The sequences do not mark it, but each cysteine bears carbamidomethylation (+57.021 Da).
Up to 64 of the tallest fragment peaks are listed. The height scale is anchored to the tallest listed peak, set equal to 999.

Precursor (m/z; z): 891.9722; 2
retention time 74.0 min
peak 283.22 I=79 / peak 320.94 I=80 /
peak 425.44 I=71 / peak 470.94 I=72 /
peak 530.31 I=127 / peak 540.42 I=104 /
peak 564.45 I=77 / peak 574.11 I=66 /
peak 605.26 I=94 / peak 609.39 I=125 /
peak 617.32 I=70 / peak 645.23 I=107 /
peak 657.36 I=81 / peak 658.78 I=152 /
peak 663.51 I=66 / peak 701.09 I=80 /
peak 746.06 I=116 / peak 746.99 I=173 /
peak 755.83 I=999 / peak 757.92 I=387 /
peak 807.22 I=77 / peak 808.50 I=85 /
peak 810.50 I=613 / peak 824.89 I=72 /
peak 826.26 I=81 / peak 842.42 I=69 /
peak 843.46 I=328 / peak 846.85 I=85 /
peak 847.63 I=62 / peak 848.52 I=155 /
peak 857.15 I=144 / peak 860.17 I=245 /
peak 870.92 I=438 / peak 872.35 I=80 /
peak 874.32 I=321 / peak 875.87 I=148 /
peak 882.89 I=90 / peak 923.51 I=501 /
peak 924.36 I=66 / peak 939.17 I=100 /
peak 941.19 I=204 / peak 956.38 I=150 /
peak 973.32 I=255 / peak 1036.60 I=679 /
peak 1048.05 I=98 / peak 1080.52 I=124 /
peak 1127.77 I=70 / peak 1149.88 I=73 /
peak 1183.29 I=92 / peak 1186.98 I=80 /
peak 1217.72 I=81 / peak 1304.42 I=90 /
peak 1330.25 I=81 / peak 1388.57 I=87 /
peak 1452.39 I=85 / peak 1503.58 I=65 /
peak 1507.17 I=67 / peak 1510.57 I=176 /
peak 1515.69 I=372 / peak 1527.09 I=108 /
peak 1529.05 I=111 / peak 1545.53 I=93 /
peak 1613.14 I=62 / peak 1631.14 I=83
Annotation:
1036.60 → y9
810.50 → y7 or y14²⁺
923.51 → y8
973.32 → b8
860.17 → b7
956.38 → b8-NH3
1545.53 → b13
882.89 → parent-H2O²⁺
617.32 → b5-NH3
842.42 → b7-H2O
924.36 → y8 iso1
Peptide call: YINENLIINTDELGR[+6.0201] 0.90
Chemical formula: C71[13C]6H125N21O27 | Calculated monoisotopic mass: 1781.9255 Da | Precursor error: +2.4 ppm | Explained intensity: 28% | Backbone bonds with an ion: 4 of 14 | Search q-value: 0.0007 | Organism: Mus musculus | Measured neutral mass: 1781.930 Da | Order taken from the database: Y1-L6, N9-L13, G14-R15

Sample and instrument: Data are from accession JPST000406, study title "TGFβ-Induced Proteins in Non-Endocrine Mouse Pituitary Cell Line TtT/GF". Sample source (organism): Mus musculus. Conditions of this sample: strain: TtT/GF; material: cultured cells; silac mix: vehicle (light) and SB431542 TGFβ receptor I inhibitor (heavy); fraction: fraction 3. Digestion: trypsin. Analysis was carried out on LTQ Orbitrap. Expect fragment mass errors of up to 0.5 m/z.